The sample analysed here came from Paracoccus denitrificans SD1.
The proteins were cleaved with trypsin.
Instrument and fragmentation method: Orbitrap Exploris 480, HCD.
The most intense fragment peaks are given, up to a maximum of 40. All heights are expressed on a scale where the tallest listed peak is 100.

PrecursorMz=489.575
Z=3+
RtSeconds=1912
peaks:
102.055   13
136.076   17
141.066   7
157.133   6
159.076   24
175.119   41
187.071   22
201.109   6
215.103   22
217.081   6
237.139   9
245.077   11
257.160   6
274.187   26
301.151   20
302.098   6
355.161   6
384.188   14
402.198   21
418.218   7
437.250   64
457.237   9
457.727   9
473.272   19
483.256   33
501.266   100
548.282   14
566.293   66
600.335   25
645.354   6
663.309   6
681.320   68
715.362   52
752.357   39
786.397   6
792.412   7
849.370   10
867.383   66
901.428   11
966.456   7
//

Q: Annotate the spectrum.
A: 175.119 [y1 +R] | 274.187 [y2 +V] | 437.250 [y3 +Y] | 566.293 [y4 +E] | 681.320 [y5 +D] | 752.357 [y6 +A] | 867.383 [y7 +D] | 966.456 [y8 +V] | 301.151 [b3 +KGD] | 402.198 [b4 +T] | 501.266 [b5 +V] | 600.335 [b6 +V] | 715.362 [b7 +D] | 786.397 [b8 +A] | 901.428 [b9 +D] | 257.160 [y2-NH3] | 548.282 [y4-H2O] | 663.309 [y5-H2O] | 849.370 [y7-H2O] | 384.188 [b4-H2O] | 483.256 [b5-H2O] | 473.272 [a5] | 159.076 [int(DA-CO)] | 187.071 [int(DA)] | 215.103 [int(VD)] | 217.081 [int(DT)] | 245.077 [int(DE)] | 302.098 [int(DAD)] | 102.055 [E immonium] | 136.076 [Y immonium]

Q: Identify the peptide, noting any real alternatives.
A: KGDTVVDADEYVR
Reliability: firm, 99%

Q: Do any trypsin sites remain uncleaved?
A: Count: 1. Location: after K1.

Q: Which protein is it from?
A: Acetyl-CoA acetyltransferase (Pden_2026, A1B3M4), residues 207 to 219.

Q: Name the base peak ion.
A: It is b5 at m/z 501.266: the first 5 residues (KGDTV), charge 1+.